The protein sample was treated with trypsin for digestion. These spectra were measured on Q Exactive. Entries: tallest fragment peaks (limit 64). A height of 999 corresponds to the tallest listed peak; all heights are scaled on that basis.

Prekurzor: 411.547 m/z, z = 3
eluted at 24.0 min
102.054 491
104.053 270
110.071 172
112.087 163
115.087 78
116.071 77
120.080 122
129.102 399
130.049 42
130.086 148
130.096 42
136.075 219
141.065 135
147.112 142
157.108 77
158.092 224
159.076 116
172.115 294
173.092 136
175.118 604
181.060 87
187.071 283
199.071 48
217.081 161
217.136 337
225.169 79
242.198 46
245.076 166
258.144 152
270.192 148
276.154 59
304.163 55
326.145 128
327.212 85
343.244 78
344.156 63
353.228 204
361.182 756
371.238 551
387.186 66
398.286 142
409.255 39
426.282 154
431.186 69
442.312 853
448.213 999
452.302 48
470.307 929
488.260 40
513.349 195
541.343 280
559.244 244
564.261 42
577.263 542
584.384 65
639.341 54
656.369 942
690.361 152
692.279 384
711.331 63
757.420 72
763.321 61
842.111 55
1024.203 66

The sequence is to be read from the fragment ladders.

The neutral mass calculated from the precursor m/z 411.547 and charge 3+ is 1231.619 Da.

For the y series, read from the C-terminus and start from water plus a proton (19.018):
y1 175.118: +156.100 = R
y2 304.163: +129.045 = E
y3 361.182: +57.019 = G
y4 448.213: +87.031 = S
y6 692.279: +244.066 = possibly D + E
y7 763.321: +71.042 = A
End of the y ladder to MH+: 469.31 = an unresolved gap

From a start of one proton (1.007), the b ions read from the N-terminal end:
b2 270.192: +269.185 = possibly L/I + R
b3 371.238: +101.046 = T
b4 470.307: +99.069 = V
b5 541.343: +71.036 = A
b6 656.369: +115.026 = D

From b 656.369, y 448.213 and the neutral mass: 129.05 = E

From these steps alone: {269.185}TVADESGER.

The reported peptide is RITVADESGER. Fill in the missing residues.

RI weighs 269.185, for the gap of 269.185.
Peptide mass: 1231.616 Da (calculated).

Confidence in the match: 0.99
Assignments:
ion	m/z
y1+	175.118
y2+	304.163
y3+	361.182
y4+	448.213
y6+	692.279
y7+	763.321
b2+	270.192
b3+	371.238
b4+	470.307
b5+	541.343
b6+	656.369
y1-H2O+	157.108
y1-NH3+	158.092
y3-NH3+	344.156
y4-NH3+	431.186
y5-H2O+	559.244
b3-H2O+	353.228
b6-NH3+	639.341
a2+	242.198
a3+	343.244
a4+	442.312
a5+	513.349
internal-AD-CO	159.076
internal-AD	187.071
internal-ES-H2O	199.071
internal-ES	217.081
internal-DE	245.076
internal-TVAD	387.186
Imm-E	102.054
Imm-R-NH3	112.087